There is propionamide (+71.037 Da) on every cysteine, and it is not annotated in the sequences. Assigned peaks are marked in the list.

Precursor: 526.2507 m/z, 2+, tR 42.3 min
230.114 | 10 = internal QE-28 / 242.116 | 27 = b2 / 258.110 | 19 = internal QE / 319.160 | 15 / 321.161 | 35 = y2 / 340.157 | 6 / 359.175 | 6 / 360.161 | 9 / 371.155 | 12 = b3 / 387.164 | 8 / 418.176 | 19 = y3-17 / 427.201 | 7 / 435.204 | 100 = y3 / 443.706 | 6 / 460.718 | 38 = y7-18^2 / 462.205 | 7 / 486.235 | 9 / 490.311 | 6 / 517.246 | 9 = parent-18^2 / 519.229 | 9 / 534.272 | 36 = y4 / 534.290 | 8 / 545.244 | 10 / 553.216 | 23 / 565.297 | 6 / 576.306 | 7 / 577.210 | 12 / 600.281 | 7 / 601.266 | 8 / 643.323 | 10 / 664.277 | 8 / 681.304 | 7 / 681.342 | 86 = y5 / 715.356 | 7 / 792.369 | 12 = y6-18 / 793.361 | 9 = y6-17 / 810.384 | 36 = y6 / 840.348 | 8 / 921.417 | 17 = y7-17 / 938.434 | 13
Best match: [Acetyl]-AQEFVNCK
Match probability: 0.99
Molecular formula: C45H70N12O15S | Calculated monoisotopic mass: 1050.4804 Da | Matched intensity: 68% | Backbone bonds with an ion: 5 of 7 | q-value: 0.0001 | Protein: Glutaredoxin-1 (GLRX, P35754) | Organism: Homo sapiens | Order not fixed by the main ion series: A1-Q2, C7-K8

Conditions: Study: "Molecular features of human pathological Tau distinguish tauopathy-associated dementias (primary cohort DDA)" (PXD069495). The sample was sourced from Homo sapiens. Sample conditions: material: cerebral cortex; clinical group: Alzheimer disease; extract: sarkosyl-insoluble fraction. Proteolysis: trypsin. The measurements were made on timsTOF Pro.